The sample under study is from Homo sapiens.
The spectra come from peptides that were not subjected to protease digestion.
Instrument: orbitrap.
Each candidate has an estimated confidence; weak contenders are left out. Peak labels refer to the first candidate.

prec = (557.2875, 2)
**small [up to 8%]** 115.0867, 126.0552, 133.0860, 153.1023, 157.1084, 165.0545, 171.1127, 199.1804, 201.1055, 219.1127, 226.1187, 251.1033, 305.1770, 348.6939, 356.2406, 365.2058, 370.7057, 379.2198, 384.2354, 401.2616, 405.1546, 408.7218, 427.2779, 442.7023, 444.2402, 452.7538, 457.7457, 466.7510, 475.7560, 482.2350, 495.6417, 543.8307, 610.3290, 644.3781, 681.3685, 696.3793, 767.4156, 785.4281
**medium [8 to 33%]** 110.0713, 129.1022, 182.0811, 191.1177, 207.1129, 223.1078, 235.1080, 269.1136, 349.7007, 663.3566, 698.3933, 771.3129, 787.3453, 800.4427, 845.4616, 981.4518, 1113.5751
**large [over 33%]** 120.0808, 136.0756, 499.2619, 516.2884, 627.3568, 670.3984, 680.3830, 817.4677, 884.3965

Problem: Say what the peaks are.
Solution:
182.0811  y1
269.1136  y2
384.2354  b3
499.2619  b4
627.3568  b5
698.3933  b6
349.7007  b6^2
845.4616  b7
466.7510  b8^2
251.1033  y2-H2O
482.2350  b4-NH3
610.3290  b5-NH3
305.1770  b5-H2O^2
680.3830  b6-H2O
681.3685  b6-NH3
457.7457  b8-H2O^2
356.2406  a3
670.3984  a6
817.4677  a7
1113.5751  parent
191.1177  internal AF-CO
207.1129  internal FS-CO
219.1127  internal AF
235.1080  internal FS
120.0808  F immonium
136.0756  Y immonium

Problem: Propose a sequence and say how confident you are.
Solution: RNLDKAFSY
Probability correct: 0.99

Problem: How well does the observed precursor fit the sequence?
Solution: Calculation gives m/z 557.2880, hence an error of -0.9 ppm.

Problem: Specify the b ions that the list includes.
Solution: b3, b4, b5, b6, b7 and b8.

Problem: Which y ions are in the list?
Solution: y1 and y2.